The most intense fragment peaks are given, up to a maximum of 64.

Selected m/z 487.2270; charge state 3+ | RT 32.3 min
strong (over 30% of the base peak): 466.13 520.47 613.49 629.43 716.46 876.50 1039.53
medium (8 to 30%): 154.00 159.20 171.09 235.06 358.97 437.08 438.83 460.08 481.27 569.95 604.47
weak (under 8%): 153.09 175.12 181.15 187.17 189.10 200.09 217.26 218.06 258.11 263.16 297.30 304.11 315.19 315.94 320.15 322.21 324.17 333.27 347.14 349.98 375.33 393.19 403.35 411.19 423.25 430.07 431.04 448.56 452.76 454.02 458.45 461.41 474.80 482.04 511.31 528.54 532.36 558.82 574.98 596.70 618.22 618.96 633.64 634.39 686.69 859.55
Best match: SM(+15.99)SVYC(+57.02)SPAKASR
P(correct): 99%
Modifications: oxidation on M2 and carbamidomethylation on C6
Explained intensity: 66%
Backbone bonds with an ion: 10 of 12
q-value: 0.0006
Residues the ladder does not order: S1-M2, A11-S12
Peak labels: 175.12 [y1], 333.27 [y3], 461.41 [y4], 532.36 [y5], 629.43 [y6], 716.46 [y7], 358.97 [y7^2], 876.50 [y8], 438.83 [y8^2], 1039.53 [y9], 520.47 [y9^2], 569.95 [y10^2], 613.49 [y11^2], 235.06 [b2], 322.21 [b3], 604.47 [y11-H2O^2], 304.11 [b3-H2O], 481.27 [precursor-H2O^3]

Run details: The sample was prepared from Pogona vitticeps. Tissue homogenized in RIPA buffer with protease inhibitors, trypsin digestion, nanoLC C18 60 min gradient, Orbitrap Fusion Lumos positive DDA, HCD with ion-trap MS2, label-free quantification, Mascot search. Proteins were digested with trypsin. Analysis was carried out on Orbitrap Fusion Lumos. The fragment scans are low resolution (about ±0.5 m/z).